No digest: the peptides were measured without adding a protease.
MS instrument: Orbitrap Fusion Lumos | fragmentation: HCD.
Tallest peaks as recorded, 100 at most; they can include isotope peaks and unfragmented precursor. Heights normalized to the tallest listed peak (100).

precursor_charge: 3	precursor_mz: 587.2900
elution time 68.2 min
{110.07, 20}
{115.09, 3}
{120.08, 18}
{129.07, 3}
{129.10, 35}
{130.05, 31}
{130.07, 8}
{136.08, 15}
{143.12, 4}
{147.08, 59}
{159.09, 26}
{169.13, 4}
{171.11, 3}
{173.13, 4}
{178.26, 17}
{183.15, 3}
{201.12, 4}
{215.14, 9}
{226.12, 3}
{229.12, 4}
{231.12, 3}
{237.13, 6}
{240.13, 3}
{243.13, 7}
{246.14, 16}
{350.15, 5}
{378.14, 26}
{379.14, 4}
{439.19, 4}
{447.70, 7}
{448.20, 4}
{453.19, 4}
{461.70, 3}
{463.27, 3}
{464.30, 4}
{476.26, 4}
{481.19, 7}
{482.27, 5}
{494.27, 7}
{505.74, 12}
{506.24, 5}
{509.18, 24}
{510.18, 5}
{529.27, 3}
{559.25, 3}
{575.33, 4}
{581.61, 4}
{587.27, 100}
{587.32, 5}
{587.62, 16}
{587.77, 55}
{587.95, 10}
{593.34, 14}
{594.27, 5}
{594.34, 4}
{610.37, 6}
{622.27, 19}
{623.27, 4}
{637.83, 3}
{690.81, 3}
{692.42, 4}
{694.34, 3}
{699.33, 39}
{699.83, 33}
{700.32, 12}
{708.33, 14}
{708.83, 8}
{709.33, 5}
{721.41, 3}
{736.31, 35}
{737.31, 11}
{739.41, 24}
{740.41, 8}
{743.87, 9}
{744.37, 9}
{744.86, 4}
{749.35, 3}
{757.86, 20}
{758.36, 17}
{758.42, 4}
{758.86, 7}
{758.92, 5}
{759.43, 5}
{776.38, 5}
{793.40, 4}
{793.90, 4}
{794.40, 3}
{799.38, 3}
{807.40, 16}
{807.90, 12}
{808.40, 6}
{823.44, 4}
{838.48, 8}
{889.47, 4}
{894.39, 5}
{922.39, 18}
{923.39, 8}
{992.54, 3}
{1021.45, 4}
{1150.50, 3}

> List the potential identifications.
{"[Gln->pyro-Glu]-QEHMINWVEKHVVQ": "secure, 99%"}

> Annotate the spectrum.
imm(H) (110.07), y1-H2O (129.07), y1-NH3 (130.05), y1 (147.08), imm(W) (159.09), y2-NH3 (229.12), internal HV (237.13), y2 (246.14), a3 (350.15), b3 (378.14), b3 isotope (379.14), b7-NH3++ (453.19), b7++ (461.70), internal KHVV (464.30), a4 (481.19), y4 (482.27), internal VEKH (494.27), b4 (509.18), b4 isotope (510.18), p-NH3+++ (581.61), y5-NH3 (593.34), a5 (594.27), y5 (610.37), b5 (622.27), b5 isotope (623.27), b11-H2O++ (699.33), b11-H2O++ isotope (699.83), b11-H2O++ 2nd isotope (700.32), b11++ (708.33), b11++ isotope (708.83), b6 (736.31), b6 isotope (737.31), y6 (739.41), y6 isotope (740.41), b12-NH3++ (749.35), b12++ (757.86), b12++ isotope (758.36), b12++ 2nd isotope (758.86), b13++ (807.40), b13++ isotope (807.90), b13++ 2nd isotope (808.40), y7 (838.48), a7 (894.39), b7 (922.39), b7 isotope (923.39), b8 (1021.45), b9 (1150.50)

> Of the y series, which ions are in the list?
y1, y2, y4, y5, y6 and y7.

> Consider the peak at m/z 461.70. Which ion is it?
Peak m/z 461.70 -> b7++: the first 7 residues (QEHMINW), charge 2+.

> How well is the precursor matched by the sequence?
m/z calculated: 587.2910. Resulting error: -1.7 ppm.